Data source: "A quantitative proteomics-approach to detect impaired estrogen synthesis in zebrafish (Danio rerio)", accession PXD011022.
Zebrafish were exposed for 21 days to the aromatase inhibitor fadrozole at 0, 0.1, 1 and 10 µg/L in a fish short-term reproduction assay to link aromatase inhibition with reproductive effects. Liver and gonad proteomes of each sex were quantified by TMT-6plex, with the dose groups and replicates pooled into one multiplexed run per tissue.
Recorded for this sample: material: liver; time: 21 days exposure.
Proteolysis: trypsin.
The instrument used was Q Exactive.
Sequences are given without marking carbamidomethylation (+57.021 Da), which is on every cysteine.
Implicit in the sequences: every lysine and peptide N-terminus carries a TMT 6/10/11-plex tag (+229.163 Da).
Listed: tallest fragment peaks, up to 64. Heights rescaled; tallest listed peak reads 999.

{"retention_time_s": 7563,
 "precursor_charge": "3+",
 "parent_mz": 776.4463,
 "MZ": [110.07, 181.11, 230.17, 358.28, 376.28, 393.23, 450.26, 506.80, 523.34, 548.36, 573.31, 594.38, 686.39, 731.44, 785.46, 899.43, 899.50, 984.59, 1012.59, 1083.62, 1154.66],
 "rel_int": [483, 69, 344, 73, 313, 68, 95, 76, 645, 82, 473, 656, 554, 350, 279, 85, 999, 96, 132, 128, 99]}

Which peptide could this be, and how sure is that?
IDDLVGGLAALSELHAFK [0.99]

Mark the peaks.
b7: 899.50
y3: 594.38
y2: 523.34
b4: 686.39
imm(H): 110.07
b3: 573.31
y4: 731.44
intact tag: 230.17
y1: 376.28
b5: 785.46
b8: 1012.59
b9: 1083.62
b10: 1154.66
a8: 984.59

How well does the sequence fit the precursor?
Error in ppm: -5.6 (calculated m/z 776.4507).